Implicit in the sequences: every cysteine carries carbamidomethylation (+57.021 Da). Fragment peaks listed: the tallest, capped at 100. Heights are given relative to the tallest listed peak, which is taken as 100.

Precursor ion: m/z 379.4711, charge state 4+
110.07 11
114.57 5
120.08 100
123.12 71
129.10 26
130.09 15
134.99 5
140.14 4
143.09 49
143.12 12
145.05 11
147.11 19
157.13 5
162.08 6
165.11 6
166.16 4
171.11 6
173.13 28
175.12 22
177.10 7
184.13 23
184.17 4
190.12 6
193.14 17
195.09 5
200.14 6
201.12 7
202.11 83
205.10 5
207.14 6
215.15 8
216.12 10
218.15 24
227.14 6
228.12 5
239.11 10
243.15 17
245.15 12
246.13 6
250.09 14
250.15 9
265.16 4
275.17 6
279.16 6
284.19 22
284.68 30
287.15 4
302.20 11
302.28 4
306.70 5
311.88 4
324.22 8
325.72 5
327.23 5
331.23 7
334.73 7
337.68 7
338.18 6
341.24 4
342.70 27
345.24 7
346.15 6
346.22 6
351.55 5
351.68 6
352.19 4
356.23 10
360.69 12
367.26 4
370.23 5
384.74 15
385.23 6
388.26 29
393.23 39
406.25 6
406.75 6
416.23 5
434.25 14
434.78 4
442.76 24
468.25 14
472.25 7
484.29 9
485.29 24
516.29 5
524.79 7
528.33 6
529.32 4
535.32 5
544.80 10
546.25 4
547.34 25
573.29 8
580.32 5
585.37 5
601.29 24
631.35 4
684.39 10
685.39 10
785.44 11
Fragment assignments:
175.12: y1 +R
434.25: y3 +MK
547.34: y4 +L
684.39: y5 +H
342.70: y5(2+)
785.44: y6 +T
393.23: y6(2+)
442.76: y7(2+) +V
516.29: y8(2+) +F
544.80: y9(2+) +G
580.32: y10(2+) +A
243.15: b2 +NK
356.23: b3 +I
484.29: b5 +AG
631.35: b6 +F
215.15: a2
338.18: int VTH
110.07: Imm-H
120.08: Imm-F
Shortlist:
1) NKIAGFVTHLMKR, firm, 99%
Modified residues: none
Monoisotopic mass: 1513.8551 Da
Precursor mass error: +0.1 ppm
Intensity explained: 28%
Bonds covered: 10 of 12
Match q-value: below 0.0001
Protein match: 40S ribosomal protein S17 (Esi_0035_0049, D7FYT5)
Protein's organism: Ectocarpus siliculosus
Observed mass: 1513.855 Da
Stretches of unproven order: N1-K2, M11-K12
Probably mixed in: SLRDEFGLAK [z=3] - y1 147.11, b2 201.12, y2 218.15, y3 331.23, y4 388.26, b4 472.25, y5 535.32, b5 601.29

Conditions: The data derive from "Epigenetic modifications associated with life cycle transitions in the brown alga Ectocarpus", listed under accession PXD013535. The sample material stems from Ectocarpus siliculosus. Recorded for this sample: strain: Ec32; material: histones from isolated nuclei; extract: acid-extracted histones, SDS-PAGE gel band, protease digest. Cleaved with trypsin. Fragmentation by HCD; spectra measured on Q Exactive HF-X.